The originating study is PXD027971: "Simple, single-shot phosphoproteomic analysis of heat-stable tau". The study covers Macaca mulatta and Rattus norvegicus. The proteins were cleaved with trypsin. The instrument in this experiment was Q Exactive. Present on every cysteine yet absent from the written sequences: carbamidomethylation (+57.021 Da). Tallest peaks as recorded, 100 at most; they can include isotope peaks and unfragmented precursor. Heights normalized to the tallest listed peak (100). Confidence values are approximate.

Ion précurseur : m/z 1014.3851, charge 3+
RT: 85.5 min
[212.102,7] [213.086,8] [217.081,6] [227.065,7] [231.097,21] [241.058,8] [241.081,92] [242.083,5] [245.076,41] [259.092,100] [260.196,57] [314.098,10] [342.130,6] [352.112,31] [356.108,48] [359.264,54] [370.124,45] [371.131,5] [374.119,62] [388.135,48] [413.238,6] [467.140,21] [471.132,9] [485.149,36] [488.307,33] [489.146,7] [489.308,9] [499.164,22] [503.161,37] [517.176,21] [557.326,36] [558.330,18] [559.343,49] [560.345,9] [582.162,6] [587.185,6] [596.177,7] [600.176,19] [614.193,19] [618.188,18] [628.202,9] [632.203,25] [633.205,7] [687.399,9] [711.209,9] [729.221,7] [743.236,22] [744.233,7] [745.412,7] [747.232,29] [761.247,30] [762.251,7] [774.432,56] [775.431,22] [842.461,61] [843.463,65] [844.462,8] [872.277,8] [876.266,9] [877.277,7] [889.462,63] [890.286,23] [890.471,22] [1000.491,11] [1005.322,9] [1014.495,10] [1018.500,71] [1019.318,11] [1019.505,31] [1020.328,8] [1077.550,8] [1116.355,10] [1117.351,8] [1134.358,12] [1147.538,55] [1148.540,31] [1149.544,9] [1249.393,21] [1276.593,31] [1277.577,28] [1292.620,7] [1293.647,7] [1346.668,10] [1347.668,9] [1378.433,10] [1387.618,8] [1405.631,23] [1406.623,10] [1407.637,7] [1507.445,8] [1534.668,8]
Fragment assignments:
- 259.09: b2
- 241.08: b2-H2O
- 1018.50: y9
- 889.46: y8
- 374.12: b3
- 260.20: y2
- 774.43: y7
- 1147.54: y10
- 359.26: y3
- 559.34: y5
- 388.14: EEE internal
- 356.11: b3-H2O
- 370.12: EEE-H2O internal
- 245.08: ED internal
- 503.16: b4
- 485.15: b4-H2O
- 488.31: y4
- 1148.54: y10 13C
- 1019.51: y9 13C
- 1276.59: y11
- 761.25: b6
- 632.20: b5
- 1405.63: y12
- 890.29: b7
- 775.43: y7 13C
- 743.24: b6-H2O
- 890.47: y8 13C
- 1249.39: b10
- 231.10: a2
- 517.18: EEEE internal
- 614.19: b5-H2O
- 1134.36: b9
- 1019.32: b8
- 1000.49: y9-H2O
- 1406.62: y12 13C
- 1378.43: b11
- 1116.36: b9-H2O
- 1149.54: y10 13C2
- 687.40: y6
- 489.31: y4 13C
- 560.35: y5 13C
- 1020.33: b8 13C
- 872.28: b7-H2O
- 1117.35: b9-H2O 13C
- 1387.62: y12-H2O
- 1534.67: y13
- 1407.64: y12 13C2
- 489.15: EEDD internal
- 227.07: ED-H2O internal
- 762.25: b6 13C
- 633.21: b5 13C
- 744.23: b6-H2O 13C
- 217.08: ED-CO internal
- 413.24: AEVL internal
- 242.08: b2-H2O 13C
- 371.13: EEE-H2O internal 13C
Candidate: EEDEEEEEDDEEEEEEEDSQAEVLK, probability 0.99
Calculated monoisotopic mass: 3040.1324 Da
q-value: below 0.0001
Observed mass: 3040.133 Da